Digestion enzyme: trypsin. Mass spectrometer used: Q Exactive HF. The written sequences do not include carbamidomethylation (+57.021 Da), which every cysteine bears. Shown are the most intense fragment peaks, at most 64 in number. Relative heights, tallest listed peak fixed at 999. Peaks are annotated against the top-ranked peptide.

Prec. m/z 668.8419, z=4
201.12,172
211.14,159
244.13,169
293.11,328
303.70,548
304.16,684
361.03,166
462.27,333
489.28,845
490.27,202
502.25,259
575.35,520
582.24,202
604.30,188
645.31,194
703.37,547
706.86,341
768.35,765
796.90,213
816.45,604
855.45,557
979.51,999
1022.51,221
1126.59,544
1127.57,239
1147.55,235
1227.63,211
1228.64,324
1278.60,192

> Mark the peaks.
979.51 = y8; 489.28 = y4; 304.16 = y2; 816.45 = y7; 855.45 = b8; 703.37 = y6; 1126.59 = y9; 706.86 = y12^2; 293.11 = int YE; 1147.55 = b10; 1227.63 = y10; 490.27 = y8^2; 645.31 = b6; 604.30 = y5; 244.13 = int DK; 211.14 = int PI

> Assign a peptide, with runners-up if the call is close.
AKETQSPIYELGQTFYLVDKGER
Confidence in the match: very strong, 99%

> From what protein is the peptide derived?
tetrahydrofolate synthase (IGS65_003380, A0AAX1K4V4), residues 213 to 235.

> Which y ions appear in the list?
y2, y4, y5, y6, y7, y8, y9, y10 and y12.

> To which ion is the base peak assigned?
The peak at m/z 979.51 comes from y8, that is, the last 8 residues (YLVDKGER), charge 1+.